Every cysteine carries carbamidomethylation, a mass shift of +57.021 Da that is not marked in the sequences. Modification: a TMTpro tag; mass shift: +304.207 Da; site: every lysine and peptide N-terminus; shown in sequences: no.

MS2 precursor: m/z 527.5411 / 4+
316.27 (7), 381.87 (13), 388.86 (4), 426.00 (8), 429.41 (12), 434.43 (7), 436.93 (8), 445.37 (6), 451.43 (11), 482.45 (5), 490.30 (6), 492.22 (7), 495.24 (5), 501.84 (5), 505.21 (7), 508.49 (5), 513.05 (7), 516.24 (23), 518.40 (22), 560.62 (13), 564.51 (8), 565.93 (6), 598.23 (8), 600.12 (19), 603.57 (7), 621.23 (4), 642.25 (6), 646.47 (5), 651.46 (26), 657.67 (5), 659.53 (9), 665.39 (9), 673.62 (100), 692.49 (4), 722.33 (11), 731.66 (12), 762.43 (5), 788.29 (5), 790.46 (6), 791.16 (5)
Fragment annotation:
y2+	316.27
y3+	429.41
y5+	665.39
y6+	762.43
y6++	381.87
y12++	731.66
y13++	788.29
b1+	434.43
b3+	646.47
b8++	600.12
b9++	673.62
b10++	722.33
y9++ or b12+++	560.62
Proposed peptide: EVLADRPLFPHVLCH (confidence 99%)
Formula: C90[13C]7H152N24[15N]2O24S; Calculated monoisotopic mass: 2106.1369 Da; Precursor mass error: -0.8 ppm; Backbone bonds with an ion: 8 of 14; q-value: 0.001; Source protein: Heterogeneous nuclear ribonucleoprotein U (Hnrnpu, Q8VEK3); Location: 413-427; Taxon: Mus musculus; Residues the ladder does not order: A4-L8, H11-V12, C14-H15

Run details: The sample under study is from Mus musculus. enzyme=trypsin. Instrument: Orbitrap Eclipse, CID. Fragments were measured at unit resolution, so match them within 0.5 m/z.